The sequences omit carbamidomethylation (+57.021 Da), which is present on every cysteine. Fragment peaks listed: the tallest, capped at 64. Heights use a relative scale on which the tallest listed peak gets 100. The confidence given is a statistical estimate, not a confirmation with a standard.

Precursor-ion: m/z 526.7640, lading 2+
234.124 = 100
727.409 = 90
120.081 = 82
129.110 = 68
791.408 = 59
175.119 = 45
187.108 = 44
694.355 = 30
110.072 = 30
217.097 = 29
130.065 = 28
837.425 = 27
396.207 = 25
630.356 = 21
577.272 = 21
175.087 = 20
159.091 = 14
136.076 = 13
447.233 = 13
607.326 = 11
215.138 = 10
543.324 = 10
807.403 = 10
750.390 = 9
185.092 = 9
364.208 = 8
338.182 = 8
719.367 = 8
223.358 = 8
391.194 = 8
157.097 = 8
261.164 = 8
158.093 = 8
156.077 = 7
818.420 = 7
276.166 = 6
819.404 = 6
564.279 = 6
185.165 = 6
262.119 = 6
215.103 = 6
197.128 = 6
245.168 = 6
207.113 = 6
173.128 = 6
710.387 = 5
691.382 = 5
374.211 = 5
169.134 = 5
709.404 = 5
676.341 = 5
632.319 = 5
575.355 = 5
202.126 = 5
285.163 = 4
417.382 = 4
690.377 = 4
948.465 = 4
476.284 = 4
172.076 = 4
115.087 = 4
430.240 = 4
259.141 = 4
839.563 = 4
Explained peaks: 120.081 imm(F), 158.093 y1-NH3, 175.119 y1, 234.124 a2, 259.141 y2-NH3, 262.119 b2, 276.166 y2, 364.208 y7-CH4SO++, 396.207 y7++, 543.324 y5-CH4SO, 607.326 y5, 630.356 y6-CH4SO, 676.341 y6-H2O, 694.355 y6, 727.409 y7-CH4SO, 791.408 y7
Candidate: NFPSAM(ox)ITR - almost certain
Mods: oxidation on M6
Molecular formula: C45H73N13O14S
Matched intensity: 49%
Source protein: Succinate-semialdehyde dehydrogenase, mitochondrial (ALDH5A1, P51649)
Taxon: Homo sapiens
Observed mass: 1051.513 Da

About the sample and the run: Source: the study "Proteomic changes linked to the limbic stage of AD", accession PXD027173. Organism of origin: Homo sapiens. Recorded for this sample: material: brain tissue, entorhinal cortex; clinical group: Alzheimer's disease (Braak stage III-IV); extract: NAS-d3 chemical acetylation, unenriched peptides (global proteome and acetylome). The peptides come from proteins digested with trypsin. The mass spectrometer used was Q Exactive HF, with HCD as the fragmentation method.